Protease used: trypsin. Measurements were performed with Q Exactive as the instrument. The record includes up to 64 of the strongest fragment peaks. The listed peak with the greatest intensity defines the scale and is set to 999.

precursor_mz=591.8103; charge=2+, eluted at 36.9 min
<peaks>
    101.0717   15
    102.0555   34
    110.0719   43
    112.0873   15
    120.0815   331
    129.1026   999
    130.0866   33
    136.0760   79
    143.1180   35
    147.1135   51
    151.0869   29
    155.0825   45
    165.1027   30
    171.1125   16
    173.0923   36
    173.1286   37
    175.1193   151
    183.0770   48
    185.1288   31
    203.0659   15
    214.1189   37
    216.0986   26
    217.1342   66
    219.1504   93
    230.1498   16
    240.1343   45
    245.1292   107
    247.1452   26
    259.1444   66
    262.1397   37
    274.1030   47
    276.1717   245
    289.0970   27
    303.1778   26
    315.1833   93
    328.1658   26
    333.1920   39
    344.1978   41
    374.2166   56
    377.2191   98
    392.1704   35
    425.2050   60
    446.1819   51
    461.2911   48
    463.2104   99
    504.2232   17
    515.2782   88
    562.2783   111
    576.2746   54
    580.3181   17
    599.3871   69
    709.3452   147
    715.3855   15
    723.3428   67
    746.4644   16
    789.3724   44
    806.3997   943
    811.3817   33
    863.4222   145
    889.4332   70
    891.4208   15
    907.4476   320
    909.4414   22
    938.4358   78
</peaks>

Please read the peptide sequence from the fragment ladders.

The 2+ precursor ion, m/z 591.8103, has neutral mass 1181.606 Da.

We read the y series from the C-terminus, starting from water plus a proton (19.018):
y1 175.1193: +156.1015 = R
y(n) 303.1778: +128.0585 = perhaps Q, or A + G (order unknown)
y(n) 463.2104: +160.0326 = C(+57.02)
y(n) 562.2783: +99.0679 = V
y(n) 709.3452: +147.0669 = F
y(n) 806.3997: +97.0545 = P
y(n) 907.4476: +101.0479 = T
How far from the last y ion to MH+? 275.17 = perhaps F + K (order unknown)

Reading the b ions from the N-terminus, with a proton (1.007) as the start:
b2 276.1717: +275.1644 = perhaps F + K (order unknown)
b3 377.2191: +101.0474 = T

Reading, N- to C-terminus: <gap 275.1644>TPFVC[Carbamidomethyl]<gap 128.0585>R (unresolved stretches are given as masses).

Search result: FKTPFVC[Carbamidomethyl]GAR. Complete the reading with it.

275.1644 Da is FK, whose residues add up to 275.163.
128.0585 Da is GA, whose residues add up to 128.059.
Calculated mass 1181.602 Da; observed 1181.606 Da.

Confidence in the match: near certain, 99%
Annotation: 112.0873 immonium R-NH3; 120.0815 immonium F; 175.1193 y1; 217.1342 int(PF-CO); 230.1498 int(KT); 245.1292 int(PF); 259.1444 b2-NH3; 276.1717 b2; 289.0970 int(C[Carbamidomethyl]GA); 303.1778 y3; 344.1978 int(PFV); 377.2191 b3; 446.1819 y4-NH3; 463.2104 y4; 562.2783 y5; 709.3452 y6; 789.3724 y7-NH3; 806.3997 y7; 863.4222 b7-NH3; 889.4332 y8-H2O; 907.4476 y8
Likely interfering peptide: VFSQFSDGAAR (2+, m/z 592.79): 247.1452 b2; 374.2166 y4; 576.2746 y6; 723.3428 y7; 938.4358 y9